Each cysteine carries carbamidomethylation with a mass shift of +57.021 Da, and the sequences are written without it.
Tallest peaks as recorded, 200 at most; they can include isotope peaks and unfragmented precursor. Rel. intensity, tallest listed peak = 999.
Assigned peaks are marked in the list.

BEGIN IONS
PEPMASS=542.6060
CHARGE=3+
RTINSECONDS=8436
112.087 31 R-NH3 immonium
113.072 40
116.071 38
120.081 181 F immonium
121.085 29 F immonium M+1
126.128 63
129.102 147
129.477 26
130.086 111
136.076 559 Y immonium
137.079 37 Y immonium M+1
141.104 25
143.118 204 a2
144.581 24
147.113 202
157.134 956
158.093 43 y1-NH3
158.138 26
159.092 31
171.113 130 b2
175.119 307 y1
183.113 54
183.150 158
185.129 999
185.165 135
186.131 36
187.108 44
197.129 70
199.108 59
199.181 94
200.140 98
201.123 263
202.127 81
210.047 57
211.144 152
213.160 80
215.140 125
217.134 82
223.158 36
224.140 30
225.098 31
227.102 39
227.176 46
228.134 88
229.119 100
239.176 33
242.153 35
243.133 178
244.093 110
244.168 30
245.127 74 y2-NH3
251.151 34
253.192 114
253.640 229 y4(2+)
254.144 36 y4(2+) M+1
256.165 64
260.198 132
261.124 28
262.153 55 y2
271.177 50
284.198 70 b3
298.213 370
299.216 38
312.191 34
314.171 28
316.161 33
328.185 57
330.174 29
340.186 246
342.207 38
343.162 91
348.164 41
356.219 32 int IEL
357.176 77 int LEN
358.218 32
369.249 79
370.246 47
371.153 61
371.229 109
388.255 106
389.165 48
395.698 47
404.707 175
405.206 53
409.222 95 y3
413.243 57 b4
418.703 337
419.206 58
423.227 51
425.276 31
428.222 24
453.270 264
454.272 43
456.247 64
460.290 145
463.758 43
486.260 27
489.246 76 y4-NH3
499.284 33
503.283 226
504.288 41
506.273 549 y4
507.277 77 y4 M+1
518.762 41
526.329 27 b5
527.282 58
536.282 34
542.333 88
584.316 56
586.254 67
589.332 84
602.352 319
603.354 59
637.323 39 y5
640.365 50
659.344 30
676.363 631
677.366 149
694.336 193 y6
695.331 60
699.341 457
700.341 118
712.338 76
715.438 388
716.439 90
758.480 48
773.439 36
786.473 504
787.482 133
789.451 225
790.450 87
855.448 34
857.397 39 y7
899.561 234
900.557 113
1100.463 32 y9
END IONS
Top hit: AVIELENYGMPFSR 0.99
Mods: none
Formula: C73H112N18O22S
Mass error: +2.6 ppm
Protein: Succinate dehydrogenase [ubiquinone] flavoprotein subunit, mitochondrial (sdha-1, Q09508)
Position in protein: 130-143
Species: Caenorhabditis elegans
Order not shown by the fragments: A1-V2, E6-N7

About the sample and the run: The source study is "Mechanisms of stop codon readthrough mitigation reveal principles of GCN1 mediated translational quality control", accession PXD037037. The study's record names Caenorhabditis elegans and Homo sapiens. Digest: trypsin. Acquired on Q Exactive HF with HCD.